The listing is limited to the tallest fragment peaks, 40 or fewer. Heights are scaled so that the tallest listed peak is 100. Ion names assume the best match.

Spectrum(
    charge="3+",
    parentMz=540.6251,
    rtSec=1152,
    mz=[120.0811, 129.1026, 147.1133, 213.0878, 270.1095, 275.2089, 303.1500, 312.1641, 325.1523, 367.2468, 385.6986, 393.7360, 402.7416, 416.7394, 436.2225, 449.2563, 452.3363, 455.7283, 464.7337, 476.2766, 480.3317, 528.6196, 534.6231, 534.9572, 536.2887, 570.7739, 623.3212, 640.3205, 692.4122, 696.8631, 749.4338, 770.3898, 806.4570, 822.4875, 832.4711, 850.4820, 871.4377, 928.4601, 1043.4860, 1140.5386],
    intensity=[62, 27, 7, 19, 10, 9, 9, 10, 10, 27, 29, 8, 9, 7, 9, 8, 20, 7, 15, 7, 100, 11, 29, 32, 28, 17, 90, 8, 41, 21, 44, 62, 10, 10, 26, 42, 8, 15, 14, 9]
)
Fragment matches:
- 120.0811: imm. F
- 129.1026: y1-H2O
- 147.1133: y1
- 213.0878: internal PD
- 270.1095: internal PDG
- 275.2089: y2
- 303.1500: internal C(+71.04)K
- 312.1641: y5^2
- 367.2468: b3
- 385.6986: y6^2
- 416.7394: b8-H2O^2
- 436.2225: y7^2
- 449.2563: y3
- 452.3363: a4
- 455.7283: y8-H2O^2
- 464.7337: y8^2
- 480.3317: b4
- 534.6231: prec-H2O^3
- 534.9572: prec-H2O^3 13C
- 536.2887: y4
- 570.7739: y10^2
- 623.3212: y5
- 692.4122: b6
- 749.4338: b7
- 770.3898: y6
- 822.4875: a8
- 832.4711: b8-H2O
- 850.4820: b8
- 871.4377: y7
- 928.4601: y8
- 1043.4860: y9
- 1140.5386: y10
Ranking: {"RPLLPDGTFSSC(+71.04)KK": 0.90}
Molecular formula: C71H118N20O21S
Theoretical neutral mass: 1618.8501 Da
Mass error: +2.1 ppm
Source protein: Histone-lysine N-methyltransferase SETD5 (SETD5, Q9C0A6)
Protein's organism: Homo sapiens
Neutral mass: 1618.853 Da
Stretches of unproven order: R1-L3

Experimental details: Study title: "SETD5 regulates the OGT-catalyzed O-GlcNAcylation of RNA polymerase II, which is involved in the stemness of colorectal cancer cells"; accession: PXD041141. Derived from Homo sapiens. Conditions of this sample: strain: HEK293T; material: cells, anti-FLAG immunoprecipitate (SETD5 gel band); genotype: Flag-SETD5 and OGT overexpression; treatment: Thiamet-G (OGA inhibitor); extract: anti-FLAG immunoprecipitation, in-gel tryptic digest. Proteins were digested with trypsin. The fragmentation method was HCD, and the measurements were made on Orbitrap Fusion Lumos.